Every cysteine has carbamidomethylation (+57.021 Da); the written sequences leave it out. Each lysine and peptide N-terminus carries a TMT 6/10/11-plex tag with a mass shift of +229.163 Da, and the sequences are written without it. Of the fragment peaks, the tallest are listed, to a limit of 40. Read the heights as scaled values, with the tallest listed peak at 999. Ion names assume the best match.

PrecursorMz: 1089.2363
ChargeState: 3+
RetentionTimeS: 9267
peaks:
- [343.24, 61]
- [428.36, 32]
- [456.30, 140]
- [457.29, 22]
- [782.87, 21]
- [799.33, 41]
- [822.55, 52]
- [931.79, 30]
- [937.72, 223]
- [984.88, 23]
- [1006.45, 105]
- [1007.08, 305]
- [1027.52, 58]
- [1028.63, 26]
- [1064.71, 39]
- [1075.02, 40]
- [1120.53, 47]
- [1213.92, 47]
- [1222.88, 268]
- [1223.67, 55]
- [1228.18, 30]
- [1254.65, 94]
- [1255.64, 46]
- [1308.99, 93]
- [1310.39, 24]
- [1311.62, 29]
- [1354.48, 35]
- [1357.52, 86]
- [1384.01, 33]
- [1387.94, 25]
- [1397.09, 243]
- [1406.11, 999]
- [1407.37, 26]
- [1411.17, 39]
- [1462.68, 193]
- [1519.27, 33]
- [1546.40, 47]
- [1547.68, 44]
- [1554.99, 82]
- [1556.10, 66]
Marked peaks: 1027.52 y11, 782.87 y16(2+), 1006.45 y20(2+), 1222.88 y24(2+), 1308.99 y26(2+), 1357.52 y27(2+), 1406.11 y28(2+), 937.72 y28(3+), 1462.68 y29(2+), 343.24 b1, 456.30 b2, 822.55 b6, 1254.65 b10, 1354.48 b25(2+), 1546.40 b29(2+), 428.36 a2, 1397.09 y28-NH3(2+) or y28-H2O(2+), 457.29 b2 13C, 1028.63 y11 13C, 1255.64 b10 13C
Best match: LLPPGDTSEDSLFTPRPGEGSAPGVLPSSR
Match confidence: 0.90
Alternative assignments: none
Mods: only the fixed ones | Calculated mass: 3264.6829 Da | Precursor mass error: +1.3 ppm | Intensity explained: 73% | Bonds covered: 10 of 29 | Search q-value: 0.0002 | Source protein: Pleckstrin homology domain-containing family A member 2 (PLEKHA2, Q9HB19) | Protein's organism: Homo sapiens | Observed mass: 3264.687 Da

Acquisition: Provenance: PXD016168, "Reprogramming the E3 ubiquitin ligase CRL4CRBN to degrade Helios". Organism: Homo sapiens. Experimental condition: run type: fraction series; strain: Jurkat; material: cells; health: T-cell acute lymphoblastic leukemia cell line; time: 4 hours; tmt channels: vehicle (DMSO) x3, ALV1 1 µM, ALV2 1 µM; fraction: 1. The digest was prepared with trypsin. Peptides were fragmented with CID and the spectra were recorded on Orbitrap Fusion Lumos. Fragment masses are of low resolution, good to about 0.5 m/z.